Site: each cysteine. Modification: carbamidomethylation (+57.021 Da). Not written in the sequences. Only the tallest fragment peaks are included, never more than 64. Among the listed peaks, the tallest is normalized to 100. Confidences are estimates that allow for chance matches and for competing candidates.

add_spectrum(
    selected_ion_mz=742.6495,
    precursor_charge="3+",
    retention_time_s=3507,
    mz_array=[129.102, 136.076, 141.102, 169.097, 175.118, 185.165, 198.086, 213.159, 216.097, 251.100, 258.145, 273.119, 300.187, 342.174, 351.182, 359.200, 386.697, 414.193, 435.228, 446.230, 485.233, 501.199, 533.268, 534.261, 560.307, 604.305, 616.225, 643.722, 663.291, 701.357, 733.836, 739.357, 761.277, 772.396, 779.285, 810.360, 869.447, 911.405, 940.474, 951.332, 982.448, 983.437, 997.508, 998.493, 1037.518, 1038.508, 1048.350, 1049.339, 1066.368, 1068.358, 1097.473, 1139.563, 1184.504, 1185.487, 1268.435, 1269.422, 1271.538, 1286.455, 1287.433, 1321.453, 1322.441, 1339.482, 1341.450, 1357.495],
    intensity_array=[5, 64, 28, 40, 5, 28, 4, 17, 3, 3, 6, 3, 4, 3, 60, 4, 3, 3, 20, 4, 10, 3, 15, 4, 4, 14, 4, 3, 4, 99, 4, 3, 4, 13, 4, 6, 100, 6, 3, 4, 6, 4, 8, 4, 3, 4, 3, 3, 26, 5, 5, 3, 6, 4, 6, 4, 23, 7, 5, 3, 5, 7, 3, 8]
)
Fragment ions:
869.447 y9
701.357 y7
136.076 Imm-Y
351.182 y7 2+
169.097 internal AP
141.102 internal AP-CO
1066.368 b12
435.228 y9 2+
533.268 y5
604.305 y6
772.396 y8
1357.495 b15
997.508 y11
1339.482 b15-H2O
1286.455 b14
911.405 y18-H2O 2+
1268.435 b14-H2O
175.118 y1
616.225 b8
779.285 b9
446.230 y4
198.086 b3-H2O
359.200 y3
951.332 b11
1269.422 b14-NH3
761.277 b9-H2O
1049.339 b12-NH3
342.174 y3-NH3
1048.350 b12-H2O
386.697 y8 2+
940.474 y10
501.199 b7
216.097 b3
273.119 b4
Top candidate: GSAGGGNDYGDDYGAPAPASSPSR (likely, 65%); GSGAGGNDYGDDYGAPAPASSPSR (unlikely, 35%)
The fragments do not clearly separate these candidates.

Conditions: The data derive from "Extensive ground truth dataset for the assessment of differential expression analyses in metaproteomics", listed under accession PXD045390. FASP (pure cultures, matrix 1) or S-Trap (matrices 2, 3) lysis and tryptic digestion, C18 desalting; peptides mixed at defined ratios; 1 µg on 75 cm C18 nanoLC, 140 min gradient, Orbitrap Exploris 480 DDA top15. The protease here was trypsin. These are HCD spectra acquired on Orbitrap Exploris 480.